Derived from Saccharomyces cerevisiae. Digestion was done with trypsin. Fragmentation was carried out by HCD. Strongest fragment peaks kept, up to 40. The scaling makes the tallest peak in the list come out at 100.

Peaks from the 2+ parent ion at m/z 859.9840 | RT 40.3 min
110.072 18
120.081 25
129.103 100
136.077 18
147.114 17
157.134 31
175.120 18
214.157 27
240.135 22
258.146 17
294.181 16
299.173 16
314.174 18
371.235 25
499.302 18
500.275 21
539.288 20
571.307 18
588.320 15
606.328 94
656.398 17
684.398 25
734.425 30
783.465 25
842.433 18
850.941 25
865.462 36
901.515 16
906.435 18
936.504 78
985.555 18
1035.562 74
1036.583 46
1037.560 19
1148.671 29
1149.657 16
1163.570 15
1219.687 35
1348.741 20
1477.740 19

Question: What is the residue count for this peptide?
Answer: 15 amino acid residues.

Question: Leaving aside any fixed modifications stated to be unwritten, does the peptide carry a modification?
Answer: No modifications to list.

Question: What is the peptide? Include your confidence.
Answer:
1. KELEALVAMKPSQFK, 0.99

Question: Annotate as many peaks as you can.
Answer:
- 129.103: y1-18
- 606.328: y5
- 936.504: y8
- 1035.562: y9
- 865.462: y7
- 1219.687: y11
- 734.425: y6
- 1148.671: y10
- 684.398: b6
- 120.081: F immonium
- 783.465: b7
- 371.235: b3
- 240.135: b2-18
- 500.275: b4
- 1348.741: y12
- 314.174: int(LEA)
- 571.307: b5
- 985.555: b9
- 147.114: y1
- 258.146: b2
- 656.398: a6
- 294.181: y2
- 588.320: y5-18

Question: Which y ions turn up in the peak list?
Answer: y1, y2, y5, y6, y7, y8, y9, y10, y11 and y12.

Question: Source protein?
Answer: NADH-cytochrome b5 reductase 1 (CBR1, P38626), residues 194 to 208.